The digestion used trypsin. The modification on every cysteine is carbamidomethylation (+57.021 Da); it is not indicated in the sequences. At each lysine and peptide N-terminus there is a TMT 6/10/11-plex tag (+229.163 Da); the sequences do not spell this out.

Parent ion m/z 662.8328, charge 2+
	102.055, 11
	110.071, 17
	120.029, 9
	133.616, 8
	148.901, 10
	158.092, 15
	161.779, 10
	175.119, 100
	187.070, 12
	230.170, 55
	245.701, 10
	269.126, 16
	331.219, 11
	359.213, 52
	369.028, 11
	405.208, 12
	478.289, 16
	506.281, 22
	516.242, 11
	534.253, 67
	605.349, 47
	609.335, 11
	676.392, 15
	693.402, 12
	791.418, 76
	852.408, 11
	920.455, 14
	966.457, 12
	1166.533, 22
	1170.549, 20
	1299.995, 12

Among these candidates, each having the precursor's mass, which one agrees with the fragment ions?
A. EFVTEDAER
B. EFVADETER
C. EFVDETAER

B, peptide EFVADETER. Compare the matched b and y ions: 5 for A, 10 for B and 5 for C.

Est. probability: 99%
Annotated peaks:
* 102.055 = E immonium
* 158.092 = y1-17
* 175.119 = y1
* 187.070 = int AD
* 230.170 = whole tag
* 331.219 = a1
* 359.213 = b1
* 405.208 = y3
* 478.289 = a2
* 506.281 = b2
* 516.242 = y4-18
* 534.253 = y4
* 605.349 = b3
* 676.392 = b4
* 791.418 = b5
* 920.455 = b6
* 966.457 = y8